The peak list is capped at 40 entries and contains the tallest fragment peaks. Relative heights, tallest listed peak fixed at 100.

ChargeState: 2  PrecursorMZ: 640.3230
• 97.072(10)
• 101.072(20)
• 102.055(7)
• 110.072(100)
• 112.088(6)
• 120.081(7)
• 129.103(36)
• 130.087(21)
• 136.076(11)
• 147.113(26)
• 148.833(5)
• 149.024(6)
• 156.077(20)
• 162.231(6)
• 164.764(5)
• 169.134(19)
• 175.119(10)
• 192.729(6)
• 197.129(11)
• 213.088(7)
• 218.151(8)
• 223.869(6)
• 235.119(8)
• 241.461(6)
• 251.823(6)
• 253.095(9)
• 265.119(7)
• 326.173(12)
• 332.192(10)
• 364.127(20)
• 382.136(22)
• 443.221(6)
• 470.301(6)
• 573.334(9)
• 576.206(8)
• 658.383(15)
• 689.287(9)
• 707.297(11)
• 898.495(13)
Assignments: {"147.113": "y1 +K", "218.151": "y2 +A", "332.192": "y3 +N", "573.334": "y5 +IQ", "898.495": "y8 +PDL", "382.136": "b3 +EDH", "707.297": "b6 +PDL", "129.103": "y1-H2O", "130.087": "y1-NH3", "443.221": "y4-NH3", "364.127": "b3-H2O", "576.206": "b5-H2O", "689.287": "b6-H2O", "102.055": "a1", "213.088": "internal PD", "235.119": "internal HP", "253.095": "internal DH", "326.173": "internal PDL", "101.072": "Q immonium", "110.072": "H immonium"}
Top candidate: EDHPDLIQNAK
Estimated probability: 99%
Other possibilities: n/a
Modifications: none | Chemical formula: C54H86N16O20 | Theoretical neutral mass: 1278.6204 Da | Share of listed intensity explained: 68% | Protein match: Nucleolar transcription factor 1 (UBTF, P17480) | Protein positions: 181-191 | Taxon: Homo sapiens | Measured neutral mass: 1278.631 Da

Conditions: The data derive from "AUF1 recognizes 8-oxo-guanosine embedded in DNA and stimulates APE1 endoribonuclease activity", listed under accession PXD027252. The material is from Homo sapiens. Conditions of this sample: treatment: bait: dsDNA with 8-oxo-riboG. Digest: trypsin. Instrument and fragmentation method: Q Exactive, HCD.